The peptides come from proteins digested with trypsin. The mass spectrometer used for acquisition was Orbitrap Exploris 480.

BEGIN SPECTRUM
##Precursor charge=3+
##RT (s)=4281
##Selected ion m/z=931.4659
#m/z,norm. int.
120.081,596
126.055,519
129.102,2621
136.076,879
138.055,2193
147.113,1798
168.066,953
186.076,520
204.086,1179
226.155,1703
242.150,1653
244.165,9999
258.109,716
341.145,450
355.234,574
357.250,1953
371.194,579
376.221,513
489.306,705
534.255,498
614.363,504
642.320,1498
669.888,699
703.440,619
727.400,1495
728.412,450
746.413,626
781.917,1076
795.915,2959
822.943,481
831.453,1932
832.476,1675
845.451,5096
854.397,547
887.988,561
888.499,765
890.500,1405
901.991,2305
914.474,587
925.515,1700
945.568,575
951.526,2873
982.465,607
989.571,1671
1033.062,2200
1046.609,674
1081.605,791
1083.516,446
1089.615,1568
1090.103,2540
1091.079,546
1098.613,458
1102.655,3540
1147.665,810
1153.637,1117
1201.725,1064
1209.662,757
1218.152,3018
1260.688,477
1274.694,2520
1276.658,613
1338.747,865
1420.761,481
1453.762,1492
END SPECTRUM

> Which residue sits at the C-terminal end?
The residue is lysine (K).

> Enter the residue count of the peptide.
25 residues in total.

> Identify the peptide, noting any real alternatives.
#1 ERVEQPDQTTSTSDATTLQ[+0.9840]TLLQTK (0.99)

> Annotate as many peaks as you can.
129.10 y1-H2O
147.11 y1
376.22 y3
489.31 y4
642.32 b5
703.44 y6
795.92 y15-H2O²⁺
832.48 y7
854.40 b7
945.57 y8
982.47 b8
1046.61 y9
1083.52 b9
1147.67 y10
1420.76 y13

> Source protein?
B30.2/SPRY domain-containing protein (si:ch211-14a17.10, A0A8P4GA14), residues 396 to 420.

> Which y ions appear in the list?
y1, y3, y4, y6, y7, y8, y9, y10 and y13.

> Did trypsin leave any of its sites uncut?
Yes, 1; the enzyme did not cut after R2.

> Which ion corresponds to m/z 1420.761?
The ion observed at m/z 1420.761 is y13. It represents the last 13 residues (SDATTLQTLLQTK), charge 1+.